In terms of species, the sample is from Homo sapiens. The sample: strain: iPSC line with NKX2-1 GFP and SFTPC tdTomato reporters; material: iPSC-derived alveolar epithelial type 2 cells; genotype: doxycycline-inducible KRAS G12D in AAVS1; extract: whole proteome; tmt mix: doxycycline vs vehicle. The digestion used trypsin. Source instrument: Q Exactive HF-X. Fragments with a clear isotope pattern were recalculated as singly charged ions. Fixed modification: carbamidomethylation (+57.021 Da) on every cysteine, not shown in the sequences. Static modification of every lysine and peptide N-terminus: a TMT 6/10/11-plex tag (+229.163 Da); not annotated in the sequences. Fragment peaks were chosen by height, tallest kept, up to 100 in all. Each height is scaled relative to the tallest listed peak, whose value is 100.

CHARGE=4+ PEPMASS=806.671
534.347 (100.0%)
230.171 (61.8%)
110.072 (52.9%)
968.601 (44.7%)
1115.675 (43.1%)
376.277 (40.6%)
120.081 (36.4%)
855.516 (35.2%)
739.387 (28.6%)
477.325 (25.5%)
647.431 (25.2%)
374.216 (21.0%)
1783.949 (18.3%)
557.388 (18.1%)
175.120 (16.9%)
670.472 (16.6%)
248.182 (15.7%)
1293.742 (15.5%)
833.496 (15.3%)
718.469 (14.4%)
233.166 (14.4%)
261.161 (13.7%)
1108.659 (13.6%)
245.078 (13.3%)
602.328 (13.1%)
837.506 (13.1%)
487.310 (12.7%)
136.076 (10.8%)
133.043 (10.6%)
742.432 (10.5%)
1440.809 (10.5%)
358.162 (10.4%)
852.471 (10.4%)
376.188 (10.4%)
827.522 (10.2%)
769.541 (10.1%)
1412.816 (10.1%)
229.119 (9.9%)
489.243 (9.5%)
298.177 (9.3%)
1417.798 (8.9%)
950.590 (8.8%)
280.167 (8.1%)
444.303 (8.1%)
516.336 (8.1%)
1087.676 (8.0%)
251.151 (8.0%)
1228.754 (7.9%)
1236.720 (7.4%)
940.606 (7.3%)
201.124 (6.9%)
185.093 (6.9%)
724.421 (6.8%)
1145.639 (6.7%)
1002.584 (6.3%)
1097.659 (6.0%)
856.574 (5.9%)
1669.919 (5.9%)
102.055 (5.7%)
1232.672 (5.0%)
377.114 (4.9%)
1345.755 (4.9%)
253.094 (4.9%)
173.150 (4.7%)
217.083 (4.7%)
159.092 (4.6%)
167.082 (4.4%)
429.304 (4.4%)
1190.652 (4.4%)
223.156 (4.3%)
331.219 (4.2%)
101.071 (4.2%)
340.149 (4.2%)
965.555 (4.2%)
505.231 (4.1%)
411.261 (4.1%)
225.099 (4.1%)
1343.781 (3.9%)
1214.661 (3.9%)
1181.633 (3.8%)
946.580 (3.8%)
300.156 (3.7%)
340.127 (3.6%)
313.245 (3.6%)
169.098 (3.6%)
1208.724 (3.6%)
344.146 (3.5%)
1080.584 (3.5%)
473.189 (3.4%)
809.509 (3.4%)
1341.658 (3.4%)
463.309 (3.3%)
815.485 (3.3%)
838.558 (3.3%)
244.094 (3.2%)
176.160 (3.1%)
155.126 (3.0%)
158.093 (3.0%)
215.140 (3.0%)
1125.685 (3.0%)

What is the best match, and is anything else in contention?
TLLIVSHDQGFLDDVCTDIIHLDAQR
ID confidence: high, 99%

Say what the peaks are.
mz,ion
230.171,cleaved tag
110.072,imm. H
120.081,imm. F
739.387,y6
374.216,y3
1783.949,b14
557.388,b3
175.120,y1
670.472,b4
1293.742,b10
1108.659,b8
602.328,y5
133.043,imm. C(cam)
1440.809,b11
852.471,y7
376.188,int. FLD
769.541,b5
1412.816,a11
489.243,y4
444.303,b2
1236.720,b9
856.574,b6
377.114,int. CTD
331.219,b1
101.071,imm. Q
965.555,y8
1181.633,y10
300.156,int. LDA
340.127,int. SHD
1208.724,a9
344.146,int. LDD
1080.584,y9
1341.658,y11
838.558,b6-H2O
158.093,y1-NH3

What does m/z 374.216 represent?
At m/z 374.216: y3, corresponding to the last 3 residues (AQR), charge 1+.

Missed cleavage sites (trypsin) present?
No.

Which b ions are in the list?
b1, b2, b3, b4, b5, b6, b8, b9, b10, b11 and b14.